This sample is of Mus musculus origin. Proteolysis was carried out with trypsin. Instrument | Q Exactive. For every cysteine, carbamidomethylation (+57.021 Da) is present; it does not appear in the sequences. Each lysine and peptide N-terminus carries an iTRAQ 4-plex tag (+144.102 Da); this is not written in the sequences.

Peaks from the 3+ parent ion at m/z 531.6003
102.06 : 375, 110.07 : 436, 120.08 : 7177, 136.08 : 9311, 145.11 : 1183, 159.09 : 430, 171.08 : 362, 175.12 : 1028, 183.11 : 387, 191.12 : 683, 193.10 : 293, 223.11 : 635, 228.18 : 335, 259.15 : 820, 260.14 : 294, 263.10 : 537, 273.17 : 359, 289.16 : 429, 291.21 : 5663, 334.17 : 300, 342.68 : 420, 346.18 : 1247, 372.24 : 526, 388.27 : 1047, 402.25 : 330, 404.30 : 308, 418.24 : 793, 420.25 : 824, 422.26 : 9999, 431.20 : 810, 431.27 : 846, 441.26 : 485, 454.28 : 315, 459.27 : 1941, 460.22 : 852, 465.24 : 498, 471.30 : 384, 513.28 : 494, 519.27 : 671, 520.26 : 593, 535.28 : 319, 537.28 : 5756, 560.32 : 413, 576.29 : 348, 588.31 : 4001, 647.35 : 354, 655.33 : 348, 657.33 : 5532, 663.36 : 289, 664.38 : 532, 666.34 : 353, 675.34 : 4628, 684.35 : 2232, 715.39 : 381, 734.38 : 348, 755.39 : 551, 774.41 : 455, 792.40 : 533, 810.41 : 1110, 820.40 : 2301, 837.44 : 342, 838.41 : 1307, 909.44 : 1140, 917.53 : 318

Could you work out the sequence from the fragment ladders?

Taking the precursor at m/z 531.6003 with its charge of 3+, we get a neutral mass of 1591.779 Da.

y series | from C-terminus | start H2O + H+ (19.018):
y1 291.21: +272.19 = K(+144.10)
y2 422.26: +131.05 = M
y3 537.28: +115.02 = tentatively D
y4 684.35: +147.07 = F
y5 755.39: +71.04 = A
How far from the last y ion to MH+? 837.40 = a gap, not read here

b fragments, read from the N-terminus, starting with one proton (1.007):
b1 259.15: +258.14 = N with the terminal +144.10
b2 346.18: +87.03 = S
b3 459.27: +113.09 = L/I
b4 588.31: +129.04 = E
b5 675.34: +87.03 = S
b6 838.41: +163.07 = Y
b7 909.44: +71.03 = A

These singly charged ions give only part of the sequence: NSLESYAF<115.02>MK. Any L could be I.

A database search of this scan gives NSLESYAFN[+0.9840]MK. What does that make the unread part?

N[+0.9840] accounts for the 115.02 gap (calc. 115.027).
Peptide mass: 1591.780 Da (calculated).

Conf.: very high, 99%
Annotated peaks:
291.21 y1 +K
422.26 y2 +M
537.28 y3 +N[+0.9840]
684.35 y4 +F
342.68 y4²⁺
755.39 y5 +A
259.15 b1 +N
346.18 b2 +S
459.27 b3 +L
588.31 b4 +E
675.34 b5 +S
838.41 b6 +Y
909.44 b7 +A
519.27 y3-H2O
520.26 y3-NH3
666.34 y4-H2O
334.17 y4-NH3²⁺
441.26 b3-H2O
657.33 b5-H2O
820.40 b6-H2O
431.27 a3
560.32 a4
647.35 a5
810.41 a6
263.10 internal FN[+0.9840]
102.06 immonium E
120.08 immonium F
136.08 immonium Y
145.11 whole tag